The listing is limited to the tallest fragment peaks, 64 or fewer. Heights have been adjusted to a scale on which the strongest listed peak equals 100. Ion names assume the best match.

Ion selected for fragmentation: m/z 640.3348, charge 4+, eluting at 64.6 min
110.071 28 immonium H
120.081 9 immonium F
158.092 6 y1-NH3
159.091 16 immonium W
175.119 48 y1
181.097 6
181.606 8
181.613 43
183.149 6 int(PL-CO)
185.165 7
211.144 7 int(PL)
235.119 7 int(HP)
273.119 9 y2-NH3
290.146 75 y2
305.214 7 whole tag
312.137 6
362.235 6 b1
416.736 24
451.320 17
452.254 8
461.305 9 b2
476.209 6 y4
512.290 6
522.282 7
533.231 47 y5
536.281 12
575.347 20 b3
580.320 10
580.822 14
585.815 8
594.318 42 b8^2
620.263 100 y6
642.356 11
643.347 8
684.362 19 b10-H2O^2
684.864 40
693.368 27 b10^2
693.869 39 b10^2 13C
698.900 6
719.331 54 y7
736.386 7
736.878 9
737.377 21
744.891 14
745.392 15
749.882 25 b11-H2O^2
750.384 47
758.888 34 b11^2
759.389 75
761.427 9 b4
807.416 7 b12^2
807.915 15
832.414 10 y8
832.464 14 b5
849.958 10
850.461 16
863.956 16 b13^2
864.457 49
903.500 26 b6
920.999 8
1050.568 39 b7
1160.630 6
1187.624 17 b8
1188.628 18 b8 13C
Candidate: [TMTpro]-GVNWAAFHPTMPLIVSGADDR
Confidence in the match: very strong
Other contenders: none found
Mods: a TMTpro tag on the N-terminus | Monoisotopic mass: 2557.3072 Da | Explained intensity: 60% | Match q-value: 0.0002 | From protein: Coatomer subunit alpha (COPA, P53621) | Protein's organism: Homo sapiens | Observed mass: 2557.310 Da | Order not fixed by the main ion series: P9-T10, A18-D19

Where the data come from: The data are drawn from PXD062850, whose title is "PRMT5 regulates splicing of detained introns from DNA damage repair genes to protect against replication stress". Taxonomy: Homo sapiens. Experimental condition: material: Merkel cell carcinoma cells. The proteins were cleaved with trypsin. Acquisition details: instrument Orbitrap Eclipse, fragmentation HCD.